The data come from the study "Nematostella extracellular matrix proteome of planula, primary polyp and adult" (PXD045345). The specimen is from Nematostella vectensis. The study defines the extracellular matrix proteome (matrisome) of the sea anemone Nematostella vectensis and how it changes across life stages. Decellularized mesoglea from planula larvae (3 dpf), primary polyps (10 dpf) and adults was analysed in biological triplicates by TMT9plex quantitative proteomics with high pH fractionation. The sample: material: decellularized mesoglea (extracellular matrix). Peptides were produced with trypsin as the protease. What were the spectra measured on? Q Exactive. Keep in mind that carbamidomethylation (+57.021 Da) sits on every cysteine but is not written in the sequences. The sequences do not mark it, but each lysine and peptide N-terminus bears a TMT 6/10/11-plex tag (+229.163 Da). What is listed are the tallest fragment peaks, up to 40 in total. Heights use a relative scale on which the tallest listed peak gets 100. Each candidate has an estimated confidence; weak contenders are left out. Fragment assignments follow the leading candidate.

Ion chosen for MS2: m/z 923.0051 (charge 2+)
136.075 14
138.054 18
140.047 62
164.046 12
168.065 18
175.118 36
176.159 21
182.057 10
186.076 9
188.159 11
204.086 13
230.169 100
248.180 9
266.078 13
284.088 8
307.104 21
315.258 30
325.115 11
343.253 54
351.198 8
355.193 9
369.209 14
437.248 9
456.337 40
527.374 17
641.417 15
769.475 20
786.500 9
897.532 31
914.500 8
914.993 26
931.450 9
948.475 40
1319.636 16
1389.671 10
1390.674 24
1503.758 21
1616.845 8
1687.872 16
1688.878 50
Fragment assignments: 175.118: y1 | 437.248: y3 | 948.475: y8 | 1389.671: y12 | 343.253: b1 | 456.337: b2 | 527.374: b3 | 641.417: b4 | 769.475: b5 | 897.532: b6 | 931.450: y8-NH3 | 315.258: a1 | 136.075: immonium Y | 230.169: intact tag
Putative peptide: LLANQQPPSTEVYR
Certainty: 99%
Mods: only the fixed ones; Matched intensity: 49%; Bonds covered: 8 of 13; Taxon: Nematostella vectensis; Order not fixed by the main ion series: P7-E11, V12-Y13